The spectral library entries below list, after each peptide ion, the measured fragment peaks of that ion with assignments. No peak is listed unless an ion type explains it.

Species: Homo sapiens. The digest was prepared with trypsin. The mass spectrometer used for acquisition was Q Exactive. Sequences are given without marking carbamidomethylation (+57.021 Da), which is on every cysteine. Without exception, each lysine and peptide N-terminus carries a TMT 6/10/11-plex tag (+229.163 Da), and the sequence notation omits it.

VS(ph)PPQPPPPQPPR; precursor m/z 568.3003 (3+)
167.12(14) = int(PP-CO),
175.12(25) = y1,
195.11(20) = int(PP),
226.12(21) = int(PQ),
230.17(72) = intact tag,
255.14(14) = y2-NH3,
297.67(19) = y5++,
301.24(27) = a1,
323.17(21) = int(PPQ),
329.24(24) = b1,
346.20(45) = y6++,
352.20(47) = y3-NH3,
369.22(46) = y3,
394.72(20) = y7++,
398.26(100) = b2-H3PO4,
420.22(19) = int(PPQP),
495.31(63) = b3-H3PO4,
496.24(21) = b2,
497.28(6) = y4,
517.28(7) = int(PPQPP),
593.29(7) = b3,
594.33(64) = y5,
674.36(15) = y6-NH3,
691.39(99) = y6,
720.42(29) = b5-H3PO4,
771.41(7) = y7-NH3,
788.44(73) = y7,
818.40(13) = b5,
868.47(6) = y8-NH3,
885.49(81) = y8
Assignment confidence: firm, 99%

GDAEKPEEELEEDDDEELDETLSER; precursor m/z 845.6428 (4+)
158.09(11) = y1-NH3,
175.12(53) = y1,
189.09(10) = int(SE-CO),
201.12(8) = int(LS),
215.14(13) = int(TL),
217.08(18) = int(SE),
227.10(14) = int(PE),
229.12(16) = int(LD),
230.17(47) = intact tag,
231.06(15) = int(DD),
241.08(22) = int(EE-H2O),
245.08(34) = int(ED),
259.09(27) = int(EE),
304.16(8) = y2,
328.11(9) = int(DET-H2O),
346.12(8) = int(DET),
374.12(9) = int(EED),
391.19(34) = y3,
402.22(35) = b2,
480.28(47) = b5++,
504.28(26) = y4,
593.33(31) = b7++,
602.30(17) = b4,
605.32(37) = y5,
657.85(43) = b8++,
716.36(11) = y6-H2O,
722.37(100) = b9++,
734.37(55) = y6,
778.91(44) = b10++,
843.43(34) = b11++,
849.39(68) = y7,
907.95(12) = b12++,
959.55(17) = b5,
962.48(36) = y8,
1022.98(13) = b14++,
1080.49(31) = b15++,
1091.52(16) = y9,
1145.02(11) = b16++,
1209.53(12) = b17++
Assignment confidence: firm, 99%

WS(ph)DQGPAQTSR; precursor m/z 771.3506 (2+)
112.09(7) = immonium R-NH3,
158.09(6) = y1-NH3,
175.12(23) = y1,
230.17(100) = intact tag,
245.12(4) = y2-NH3,
262.15(6) = y2,
297.15(6) = int(PAQ),
354.18(5) = int(QGPA),
388.25(6) = a1,
416.25(10) = b1,
485.27(7) = b2-H3PO4,
600.30(23) = b3-H3PO4,
659.34(4) = y6,
716.37(9) = y7,
722.36(38) = parent-H3PO4++,
728.36(7) = b4-H3PO4,
785.37(13) = b5-H3PO4,
826.41(7) = y8-H2O,
827.40(8) = y8-NH3,
844.42(33) = y8,
883.35(4) = b5,
953.47(5) = b7-H3PO4,
959.45(5) = y9,
1028.47(7) = y10-H3PO4
Assignment confidence: firm, 99%

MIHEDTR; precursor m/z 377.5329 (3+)
110.07(100) = immonium H,
112.09(8) = immonium R-NH3,
157.11(2) = y1-H2O,
158.09(12) = y1-NH3,
175.12(30) = y1,
230.17(41) = intact tag,
239.11(2) = int(HE-CO),
251.15(3) = int(IH),
258.16(2) = y2-H2O,
259.14(6) = y2-NH3,
267.11(3) = int(HE),
276.17(54) = y2,
329.15(3) = y5++,
333.22(23) = a1,
361.21(54) = b1,
391.19(5) = y3,
446.30(12) = a2,
474.29(25) = b2,
502.23(3) = y4-H2O,
520.24(8) = y4,
657.29(3) = y5
Assignment confidence: firm, 99%